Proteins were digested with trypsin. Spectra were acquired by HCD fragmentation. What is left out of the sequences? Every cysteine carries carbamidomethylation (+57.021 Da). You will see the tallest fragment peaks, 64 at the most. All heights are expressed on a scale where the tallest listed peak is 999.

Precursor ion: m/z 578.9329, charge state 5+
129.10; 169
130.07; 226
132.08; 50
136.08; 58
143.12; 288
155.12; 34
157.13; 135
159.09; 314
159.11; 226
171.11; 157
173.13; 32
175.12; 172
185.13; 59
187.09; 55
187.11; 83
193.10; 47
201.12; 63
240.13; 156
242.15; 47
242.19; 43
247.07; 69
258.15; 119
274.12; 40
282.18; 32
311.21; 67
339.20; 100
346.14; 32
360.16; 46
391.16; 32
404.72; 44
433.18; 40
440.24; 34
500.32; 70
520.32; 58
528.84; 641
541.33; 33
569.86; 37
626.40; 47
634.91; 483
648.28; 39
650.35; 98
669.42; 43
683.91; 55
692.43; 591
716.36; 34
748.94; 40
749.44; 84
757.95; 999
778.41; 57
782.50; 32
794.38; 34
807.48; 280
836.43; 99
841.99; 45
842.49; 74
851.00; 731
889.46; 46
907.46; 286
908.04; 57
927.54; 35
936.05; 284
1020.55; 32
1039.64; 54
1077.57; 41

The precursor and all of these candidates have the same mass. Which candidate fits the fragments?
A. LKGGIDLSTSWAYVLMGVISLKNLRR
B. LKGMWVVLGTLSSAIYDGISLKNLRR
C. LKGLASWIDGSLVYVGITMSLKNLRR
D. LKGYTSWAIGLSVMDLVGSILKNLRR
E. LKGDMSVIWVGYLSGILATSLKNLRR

D

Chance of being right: 0.98
Fragment matches: 136.08 imm(Y) | 143.12 int IG-CO | 157.13 int AI-CO | 159.09 imm(W) | 159.11 int SV-CO | 171.11 int IG | 173.13 int LS-CO | 175.12 y1 | 185.13 int AI | 187.11 int SV | 201.12 int LS | 240.13 int GLS-H2O | 242.15 int AIG | 242.19 b2 | 247.07 int MD | 258.15 int GLS | 274.12 int SW | 282.18 b3-NH3 | 346.14 int VMD | 360.16 int MDL | 433.18 int SVMD | 500.32 y8++ | 520.32 y9-NH3++ | 528.84 y9++ | 541.33 y4-NH3 | 569.86 y10-NH3++ | 626.40 y11-NH3++ | 634.91 y11++ | 650.35 b6 | 669.42 y5-NH3 | 683.91 y12-NH3++ | 692.43 y12++ | 748.94 y13-H2O++ | 749.44 y13-NH3++ | 757.95 y13++ | 782.50 y6-NH3 | 807.48 y14++ | 836.43 b7 | 841.99 y15-H2O++ | 842.49 y15-NH3++ | 851.00 y15++ | 889.46 b8-H2O | 907.46 b8 | 936.05 y17++ | 1020.55 b9 | 1039.64 y9-NH3 | 1077.57 b10